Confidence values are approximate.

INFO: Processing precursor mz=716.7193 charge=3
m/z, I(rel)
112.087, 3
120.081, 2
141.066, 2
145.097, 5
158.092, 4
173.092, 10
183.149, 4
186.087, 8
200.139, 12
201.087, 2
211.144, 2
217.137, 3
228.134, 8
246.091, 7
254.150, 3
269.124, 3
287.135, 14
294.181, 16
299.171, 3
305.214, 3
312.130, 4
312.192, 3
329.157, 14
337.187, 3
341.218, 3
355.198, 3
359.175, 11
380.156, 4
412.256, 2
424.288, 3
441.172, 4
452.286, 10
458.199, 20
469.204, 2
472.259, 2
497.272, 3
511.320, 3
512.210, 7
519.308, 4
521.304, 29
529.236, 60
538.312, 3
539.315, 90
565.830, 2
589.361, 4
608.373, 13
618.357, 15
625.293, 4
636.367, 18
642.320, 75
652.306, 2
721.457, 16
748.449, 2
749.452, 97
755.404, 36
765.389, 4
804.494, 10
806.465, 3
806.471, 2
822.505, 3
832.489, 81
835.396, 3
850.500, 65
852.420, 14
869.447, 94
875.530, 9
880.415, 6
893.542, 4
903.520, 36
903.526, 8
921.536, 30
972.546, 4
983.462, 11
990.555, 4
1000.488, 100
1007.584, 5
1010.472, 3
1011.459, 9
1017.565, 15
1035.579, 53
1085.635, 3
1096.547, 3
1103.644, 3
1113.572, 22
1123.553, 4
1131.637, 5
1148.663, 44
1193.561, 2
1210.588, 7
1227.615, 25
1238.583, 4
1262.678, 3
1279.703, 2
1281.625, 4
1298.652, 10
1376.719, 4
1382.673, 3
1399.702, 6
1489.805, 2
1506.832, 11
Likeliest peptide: [TMTpro]-FSPLTANLMNLLAEN[Ammonia-loss]GR (low)
Precursor neutral mass: 2147.136 Da
Peak labels:
y9: 1000.488
b4: 749.452
y8: 869.447
b2: 539.315
b5-H2O: 832.489
y6: 642.320
b5: 850.500
y5: 529.236
b7: 1035.579
b8: 1148.663
y7: 755.404
b6: 921.536
b2-H2O: 521.304
y11: 1227.615
y10: 1113.572
y4: 458.199
b3: 636.367
a4: 721.457
internal PLT-H2O: 294.181
b3-H2O: 618.357
b7-H2O: 1017.565
y3: 329.157
y8-NH3: 852.420
internal TAN: 287.135
a3: 608.373
internal NL-CO: 200.139
y9-NH3: 983.462
internal NLM: 359.175
b11: 1506.832
y12: 1298.652
b1: 452.286
internal TA: 173.092
internal AN: 186.087
b6-H2O: 903.526
internal NL: 228.134
internal MN: 246.091
y5-NH3: 512.210
y11-NH3: 1210.588
y13: 1399.702
internal TA-CO: 145.097
b8-NH3: 1131.637
a7: 1007.584
y6-NH3: 625.293
y1-NH3: 158.092
y12-NH3: 1281.625
a6: 893.542
b10-NH3: 1376.719
internal PL-CO: 183.149
y3-NH3: 312.130
y4-NH3: 441.172
internal PLT: 312.192
y13-NH3: 1382.673
a2: 511.320
internal PLTAN: 497.272
imm(R-NH3): 112.087
internal ANL: 299.171
a1: 424.288
internal NLL: 341.218
internal TAN-H2O: 269.124
b9-NH3: 1262.678
a5: 822.505
y10-NH3: 1096.547
whole tag: 305.214
b9: 1279.703
internal PL: 211.144
b11-NH3: 1489.805
internal AE: 201.087
internal NLLA: 412.256
imm(F): 120.081
internal LMNL: 472.259

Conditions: The sample was prepared from Rattus norvegicus. Recorded for this sample: material: hippocampus; time: aged (70 weeks old at start); tmt mix: ethanol gavage and water gavage rats; fraction: 24. The peptides come from proteins digested with trypsin. Acquisition was done on Q Exactive HF.